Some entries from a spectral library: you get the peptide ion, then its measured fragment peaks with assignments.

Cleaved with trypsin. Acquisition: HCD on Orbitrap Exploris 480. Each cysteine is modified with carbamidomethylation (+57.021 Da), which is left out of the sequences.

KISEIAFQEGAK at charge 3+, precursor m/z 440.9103
110.071 : 129
115.086 : 132
120.081 : 1000 imm F
129.102 : 317 y1-H2O
130.086 : 97 y1-NH3
136.076 : 98
147.113 : 185 y1
155.118 : 59
158.092 : 43
165.102 : 61
175.119 : 158
191.118 : 94
197.165 : 102
200.140 : 61 y2-H2O
214.191 : 57 a2
217.082 : 58 int. SE
218.150 : 74 y2
245.187 : 59
258.109 : 42 int. QE
262.633 : 63
275.172 : 274 y3
276.134 : 100 int. FQ
285.229 : 41
298.104 : 44
303.174 : 54
304.161 : 119
319.175 : 110
324.130 : 175
330.165 : 84 int. ISE
375.198 : 450
386.167 : 58 int. QEGA
386.203 : 134 y4-H2O
392.191 : 49
395.204 : 42
401.203 : 65 int. SEIA
404.214 : 299 y4
421.184 : 63
423.197 : 207
430.266 : 110 a4
458.261 : 349 b4
488.282 : 135
491.262 : 42
514.261 : 146 y5-H2O
515.246 : 352 y5-NH3
520.251 : 58
524.257 : 344
529.296 : 40
532.273 : 232 y5
543.350 : 194 a5
553.335 : 65 b5-H2O
571.344 : 305 b5
585.299 : 46
602.324 : 84
609.347 : 76
614.387 : 85 a6
633.334 : 41
637.339 : 196
642.381 : 161 b6
644.303 : 50
672.329 : 129
679.340 : 477 y6
689.353 : 80
750.376 : 203 y7
834.411 : 41
Chance of being right: 99%

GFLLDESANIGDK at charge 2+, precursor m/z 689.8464
110.071 : 22
117.948 : 22
120.081 : 250 imm F
129.102 : 71 y1-H2O
130.086 : 38 y1-NH3
136.076 : 34
147.113 : 85 y1
173.128 : 32
175.119 : 22
177.102 : 672 a2
183.113 : 35
199.181 : 227 int. LL-CO
200.139 : 24 int. NI-CO
201.123 : 70 int. LD-CO
205.097 : 811 b2
227.176 : 83 int. LL
228.135 : 29 int. NI
229.118 : 78 int. LD
229.155 : 43
233.165 : 66 int. FL-CO
245.077 : 44 int. DE
245.165 : 22
261.160 : 57 int. FL
262.140 : 52 y2
273.120 : 48 int. SAN
273.160 : 145
283.111 : 113
311.106 : 199
318.181 : 611 b3
319.161 : 308 y3
332.110 : 30 int. DES
342.203 : 84 int. LLD
358.162 : 25 int. LDE
384.152 : 25
385.135 : 43
394.176 : 56
402.163 : 28 int. ESAN
403.142 : 22
432.245 : 226 y4
458.174 : 347
497.232 : 21
517.188 : 86
528.281 : 22 b5-H2O
529.260 : 57 y5-NH3
546.288 : 214 b5
585.251 : 25
612.257 : 23
613.246 : 53
617.325 : 181 y6
630.272 : 122
704.357 : 373 y7
726.330 : 23
743.358 : 59
750.378 : 66
815.390 : 90 b8-H2O
833.399 : 308 b8
837.408 : 71
930.415 : 70 b9-NH3
931.406 : 62 y9-NH3
948.426 : 1000 y9
1043.498 : 49 b10-NH3
1061.510 : 600 y10
1079.537 : 37
1174.595 : 109 y11
Chance of being right: 99%

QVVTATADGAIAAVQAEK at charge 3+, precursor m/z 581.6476
110.071 : 438
120.081 : 418
129.102 : 294 y1-H2O
130.086 : 102 y1-NH3
136.076 : 260
143.118 : 125 int. AV-CO
147.113 : 216 y1
155.093 : 58
157.134 : 118 int. AI-CO
171.113 : 100 int. AV
173.092 : 70 int. TA
175.119 : 175
177.102 : 89
183.113 : 82 int. VT-H2O
185.128 : 114 int. AI
185.165 : 121
187.072 : 95 int. AD
197.129 : 64
199.180 : 69
200.103 : 54 int. QA
200.139 : 140 a2
201.124 : 86 int. VT
205.097 : 59
228.135 : 157 b2
233.165 : 84
237.124 : 66
242.150 : 62 int. GAI
244.093 : 94 int. ADG
258.146 : 67 y2-H2O
266.125 : 87
276.155 : 56 y2
299.172 : 90 int. AVQ
327.183 : 57
327.205 : 58 b3
347.193 : 182 y3
370.209 : 74 int. AAVQ
382.210 : 55
413.208 : 58
422.214 : 65
441.247 : 71
452.718 : 308
457.241 : 74 y4-H2O
458.224 : 120 y4-NH3
475.251 : 199 y4
476.230 : 66
481.279 : 57 b5-H2O
499.290 : 64 b5
547.246 : 55
553.271 : 58
574.320 : 251 y5
583.386 : 55
600.335 : 77 b6
611.301 : 59
645.357 : 483 y6
652.342 : 121
716.393 : 1000 y7
767.368 : 239
825.410 : 109 b9-H2O
829.477 : 240 y8
843.420 : 146 b9
896.448 : 142 b10-H2O
904.426 : 107
914.458 : 117 b10
951.461 : 63
Chance of being right: 99%

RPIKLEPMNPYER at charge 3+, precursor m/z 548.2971
110.071 : 151
115.087 : 91
120.081 : 96
129.102 : 311
130.086 : 72
136.076 : 125 imm Y
143.118 : 98
147.113 : 126
153.102 : 109
157.108 : 60 y1-H2O
158.092 : 56 y1-NH3
175.119 : 428 y1
195.113 : 93
201.106 : 175 int. PM-CO
213.087 : 55
215.139 : 51 int. LE-CO
227.103 : 70 int. EP
229.101 : 112 int. PM
243.134 : 70 int. LE
244.129 : 53
282.643 : 144 y4^2
289.135 : 75
289.693 : 51
295.711 : 174 b5-H2O^2
303.690 : 51
304.716 : 57 b5^2
306.160 : 360
322.637 : 52
343.143 : 74 int. PMN
355.240 : 84
367.246 : 192 b3
369.237 : 105 b6^2
384.272 : 74
388.245 : 54
417.764 : 144 b7^2
445.285 : 163
448.203 : 54
453.711 : 169 y7^2
467.225 : 115 y3
483.284 : 92 b8^2
484.324 : 52
487.260 : 63
495.340 : 166 b4
522.267 : 73
540.305 : 58 b9^2
564.278 : 1000 y4
574.295 : 122
580.430 : 61 a5
586.404 : 57
606.372 : 85
608.425 : 90 b5
612.347 : 68
661.293 : 80 y5-NH3
678.320 : 618 y5
709.472 : 152 a6
737.467 : 471 b6
786.373 : 83
809.361 : 260 y6
820.328 : 84
895.397 : 69
906.413 : 584 y7
927.490 : 76
1035.456 : 58 y8
1079.603 : 59 b9
Chance of being right: 99%